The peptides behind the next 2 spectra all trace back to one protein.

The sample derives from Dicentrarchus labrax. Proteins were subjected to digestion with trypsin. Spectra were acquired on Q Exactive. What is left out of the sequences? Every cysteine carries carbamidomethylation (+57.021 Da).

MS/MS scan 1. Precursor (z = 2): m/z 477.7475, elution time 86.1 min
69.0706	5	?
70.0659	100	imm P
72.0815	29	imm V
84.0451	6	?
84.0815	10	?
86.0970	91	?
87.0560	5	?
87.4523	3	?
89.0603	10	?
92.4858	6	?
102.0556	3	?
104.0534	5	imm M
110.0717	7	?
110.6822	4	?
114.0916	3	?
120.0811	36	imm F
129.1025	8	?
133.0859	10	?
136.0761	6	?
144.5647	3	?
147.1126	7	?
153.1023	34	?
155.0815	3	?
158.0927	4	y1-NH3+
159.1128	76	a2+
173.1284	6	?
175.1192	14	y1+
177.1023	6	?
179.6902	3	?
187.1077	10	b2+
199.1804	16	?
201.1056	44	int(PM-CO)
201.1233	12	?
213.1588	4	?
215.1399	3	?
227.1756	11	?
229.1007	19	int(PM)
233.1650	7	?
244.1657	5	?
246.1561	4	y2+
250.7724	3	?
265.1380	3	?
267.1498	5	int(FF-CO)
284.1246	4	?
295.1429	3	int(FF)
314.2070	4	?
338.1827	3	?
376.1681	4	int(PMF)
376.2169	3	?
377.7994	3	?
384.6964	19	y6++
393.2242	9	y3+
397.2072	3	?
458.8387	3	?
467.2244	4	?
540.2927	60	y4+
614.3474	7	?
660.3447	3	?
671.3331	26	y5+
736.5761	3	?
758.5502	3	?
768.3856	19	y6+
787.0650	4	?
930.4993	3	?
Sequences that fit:
1. SVPMFFAR: 99%

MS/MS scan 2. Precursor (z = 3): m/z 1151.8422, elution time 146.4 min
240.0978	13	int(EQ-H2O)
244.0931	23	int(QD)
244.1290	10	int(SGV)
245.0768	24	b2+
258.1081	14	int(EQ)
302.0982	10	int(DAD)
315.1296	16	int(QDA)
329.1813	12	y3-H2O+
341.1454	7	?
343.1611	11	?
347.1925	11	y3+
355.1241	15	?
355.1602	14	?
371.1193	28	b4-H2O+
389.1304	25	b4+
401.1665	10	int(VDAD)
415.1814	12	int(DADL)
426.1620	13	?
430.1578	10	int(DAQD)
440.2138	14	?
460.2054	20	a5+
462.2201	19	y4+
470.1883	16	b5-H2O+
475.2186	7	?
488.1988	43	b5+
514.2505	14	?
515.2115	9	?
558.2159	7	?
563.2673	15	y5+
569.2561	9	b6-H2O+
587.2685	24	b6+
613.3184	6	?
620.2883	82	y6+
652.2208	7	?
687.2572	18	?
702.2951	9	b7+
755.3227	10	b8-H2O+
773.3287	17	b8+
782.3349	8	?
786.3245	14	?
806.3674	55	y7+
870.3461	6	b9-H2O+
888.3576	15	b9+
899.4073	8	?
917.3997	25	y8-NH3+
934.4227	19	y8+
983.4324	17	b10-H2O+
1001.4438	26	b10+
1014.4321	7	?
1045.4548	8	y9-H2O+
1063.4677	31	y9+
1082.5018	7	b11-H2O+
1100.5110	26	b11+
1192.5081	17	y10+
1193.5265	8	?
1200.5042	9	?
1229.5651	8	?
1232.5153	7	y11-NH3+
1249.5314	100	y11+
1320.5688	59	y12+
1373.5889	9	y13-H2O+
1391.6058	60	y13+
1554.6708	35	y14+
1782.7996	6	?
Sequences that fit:
1. DESGVVDADLVEQDAQDLYAAGEEQWGTDEAK: 98%

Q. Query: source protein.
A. Annexin (anxa6, A0A8C4HR28).

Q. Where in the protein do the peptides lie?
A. DESGVVDADLVEQDAQDLYAAGEEQWGTDEAK (167-198), SVPMFFAR (251-258).

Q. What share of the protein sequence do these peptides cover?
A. In residues: 40 of 691, or 6%.